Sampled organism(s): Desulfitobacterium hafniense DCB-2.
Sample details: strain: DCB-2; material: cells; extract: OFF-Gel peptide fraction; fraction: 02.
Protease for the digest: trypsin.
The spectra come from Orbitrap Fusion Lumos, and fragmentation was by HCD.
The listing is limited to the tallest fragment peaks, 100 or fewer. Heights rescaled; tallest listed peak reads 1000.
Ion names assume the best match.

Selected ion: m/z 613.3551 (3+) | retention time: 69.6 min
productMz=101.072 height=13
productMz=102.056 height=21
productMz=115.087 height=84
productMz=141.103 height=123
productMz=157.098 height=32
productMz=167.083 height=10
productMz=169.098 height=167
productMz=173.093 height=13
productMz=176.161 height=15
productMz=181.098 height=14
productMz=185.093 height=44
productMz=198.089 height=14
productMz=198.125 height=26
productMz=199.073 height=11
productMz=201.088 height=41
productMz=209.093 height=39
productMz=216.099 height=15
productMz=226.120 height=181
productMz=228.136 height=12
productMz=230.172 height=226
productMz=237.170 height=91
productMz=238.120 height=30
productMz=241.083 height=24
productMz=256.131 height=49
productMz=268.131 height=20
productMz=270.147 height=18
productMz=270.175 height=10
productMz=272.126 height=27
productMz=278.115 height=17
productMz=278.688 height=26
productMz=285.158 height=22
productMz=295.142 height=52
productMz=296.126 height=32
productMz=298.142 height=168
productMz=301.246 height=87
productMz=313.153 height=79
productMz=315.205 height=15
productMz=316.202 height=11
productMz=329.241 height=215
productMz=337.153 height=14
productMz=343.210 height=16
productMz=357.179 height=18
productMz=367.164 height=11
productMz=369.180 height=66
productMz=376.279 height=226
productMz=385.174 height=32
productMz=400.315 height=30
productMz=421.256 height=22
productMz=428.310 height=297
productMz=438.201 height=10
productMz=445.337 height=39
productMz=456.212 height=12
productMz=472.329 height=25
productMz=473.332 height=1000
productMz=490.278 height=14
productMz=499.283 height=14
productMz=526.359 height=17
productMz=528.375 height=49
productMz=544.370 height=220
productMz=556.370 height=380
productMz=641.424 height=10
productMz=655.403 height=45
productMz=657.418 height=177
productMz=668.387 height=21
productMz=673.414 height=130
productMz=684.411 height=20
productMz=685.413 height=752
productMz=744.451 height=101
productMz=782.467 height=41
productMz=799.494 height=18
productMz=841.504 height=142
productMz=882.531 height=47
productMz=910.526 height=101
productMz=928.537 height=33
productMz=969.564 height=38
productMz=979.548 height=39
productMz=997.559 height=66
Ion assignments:
376.279 → y1 +K[+229.1629]
473.332 → y2 +P
237.170 → y2++
544.370 → y3 +A
673.414 → y4 +E
744.451 → y5 +A
841.504 → y6 +P
421.256 → y6++
928.537 → y7 +S
329.241 → b1 +[+229.1629]-V
428.310 → b2 +V
556.370 → b3 +Q
685.413 → b4 +E
782.467 → b5 +P
910.526 → b6 +Q
997.559 → b7 +S
526.359 → y3-H2O
655.403 → y4-H2O
668.387 → b4-NH3
979.548 → b7-H2O
301.246 → a1
400.315 → a2
528.375 → a3
657.418 → a4
882.531 → a6
969.564 → a7
141.103 → int. PA-CO
157.098 → int. SP-CO
167.083 → int. SP-H2O
169.098 → int. PA
173.093 → int. AE-CO
185.093 → int. SP
198.089 → int. QS-H2O
198.125 → int. PQ-CO
201.088 → int. AE
216.099 → int. QS
226.120 → int. PQ
228.136 → int. VQ
238.120 → int. SPA-H2O
256.131 → int. SPA
272.126 → int. AEA
295.142 → int. PQS-H2O
298.142 → int. PAE
313.153 → int. PQS
357.179 → int. VQE
369.180 → int. PAEA
385.174 → int. SPAE
101.072 → immonium Q
102.056 → immonium E
230.172 → tag ion
Possible peptides:
* [+229.1629]-VVQEPQSPAEAPK[+229.1629]	99%
Mods: a TMT 6/10/11-plex tag on the N-terminus and a TMT 6/10/11-plex tag on K13
Monoisotopic mass: 1837.0351 Da
Matched intensity: 91%
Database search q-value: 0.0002
From protein: Acetyl-CoA carboxylase, biotin carboxyl carrier protein (Dhaf_3508, B8FQ65)
Location: 530-542
Observed mass: 1837.043 Da
Stretches of unproven order: none